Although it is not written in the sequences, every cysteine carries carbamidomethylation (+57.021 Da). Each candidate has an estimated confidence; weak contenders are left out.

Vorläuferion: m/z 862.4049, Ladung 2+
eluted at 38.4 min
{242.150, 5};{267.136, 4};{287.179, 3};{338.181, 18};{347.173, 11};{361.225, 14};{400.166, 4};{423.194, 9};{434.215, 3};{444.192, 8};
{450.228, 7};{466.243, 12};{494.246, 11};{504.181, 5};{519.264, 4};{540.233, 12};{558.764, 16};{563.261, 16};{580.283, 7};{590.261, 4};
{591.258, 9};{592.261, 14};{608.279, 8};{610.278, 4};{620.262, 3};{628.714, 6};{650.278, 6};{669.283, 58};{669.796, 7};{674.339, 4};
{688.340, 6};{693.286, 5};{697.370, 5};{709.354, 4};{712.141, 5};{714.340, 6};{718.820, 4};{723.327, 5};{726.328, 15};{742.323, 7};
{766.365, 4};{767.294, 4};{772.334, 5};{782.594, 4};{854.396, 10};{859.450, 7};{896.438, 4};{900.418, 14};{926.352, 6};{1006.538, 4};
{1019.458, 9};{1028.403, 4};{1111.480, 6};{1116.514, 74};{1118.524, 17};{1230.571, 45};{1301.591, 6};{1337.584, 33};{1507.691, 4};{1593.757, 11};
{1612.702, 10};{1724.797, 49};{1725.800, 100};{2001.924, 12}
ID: GAFFANPCYTQIHPT
Chance of being right: 0.75
Observed mass: 1722.795 Da
Peak labels:
* 466.243 = a(5)+
* 494.246 = b(5)+
* 558.764 = y(9)++
* 590.261 = b(6)-H2O+
* 591.258 = b(6)-NH3+
* 608.279 = b(6)+
* 1019.458 = y(8)+
* 1111.480 = b(10)-H2O+
* 1116.514 = y(9)+
* 1230.571 = y(10)+
* 1301.591 = y(11)+
* 1507.691 = b(13)+

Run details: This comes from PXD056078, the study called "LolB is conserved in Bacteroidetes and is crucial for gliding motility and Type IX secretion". The specimen is from Flavobacterium johnsoniae. The digesting enzyme was trypsin. The instrument was timsTOF Pro.